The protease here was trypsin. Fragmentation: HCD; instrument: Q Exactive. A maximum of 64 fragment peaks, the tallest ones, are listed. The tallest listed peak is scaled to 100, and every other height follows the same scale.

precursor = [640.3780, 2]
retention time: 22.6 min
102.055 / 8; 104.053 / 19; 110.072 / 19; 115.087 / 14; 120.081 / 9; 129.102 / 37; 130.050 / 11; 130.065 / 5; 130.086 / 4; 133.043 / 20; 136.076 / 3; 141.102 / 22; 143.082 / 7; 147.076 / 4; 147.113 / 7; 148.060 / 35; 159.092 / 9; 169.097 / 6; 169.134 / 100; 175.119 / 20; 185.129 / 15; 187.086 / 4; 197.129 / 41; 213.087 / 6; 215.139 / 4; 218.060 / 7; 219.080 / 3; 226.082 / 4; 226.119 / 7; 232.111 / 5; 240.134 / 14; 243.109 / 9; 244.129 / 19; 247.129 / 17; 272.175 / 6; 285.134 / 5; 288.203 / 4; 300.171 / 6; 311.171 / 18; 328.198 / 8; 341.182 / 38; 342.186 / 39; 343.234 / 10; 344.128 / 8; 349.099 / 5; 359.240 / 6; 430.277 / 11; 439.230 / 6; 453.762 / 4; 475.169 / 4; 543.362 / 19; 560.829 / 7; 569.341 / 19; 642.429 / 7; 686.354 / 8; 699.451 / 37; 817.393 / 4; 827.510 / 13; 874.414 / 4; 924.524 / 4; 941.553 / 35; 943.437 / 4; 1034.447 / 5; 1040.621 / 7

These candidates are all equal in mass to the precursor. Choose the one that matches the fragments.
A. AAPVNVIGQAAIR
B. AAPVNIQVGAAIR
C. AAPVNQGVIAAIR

Best fit: C
Matching the b and y ions to the spectrum gives 10 for A, 10 for B and 13 for C.

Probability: 0.99
Peak assignments: y1 +R at 175.119, y2 +I at 288.203, y3 +A at 359.240, y4 +A at 430.277, y5 +I at 543.362, y6 +V at 642.429, y7 +G at 699.451, y8 +Q at 827.510, y9 +N at 941.553, y10 +V at 1040.621, y11^2 +P at 569.341, b2 +AA at 143.082, b3 +P at 240.134, y9-17 at 924.524, y11-17^2 at 560.829, a2 at 115.087, internal PVN at 311.171, internal PVNQ at 439.230
Probably co-isolated: KITPDMMGC(+57.02)VE/2 at m/z 640.79, with y1 at 148.060, y2 at 247.129, b3 at 343.234, b6 at 686.354, b7 at 817.393, b8 at 874.414, b9 at 1034.447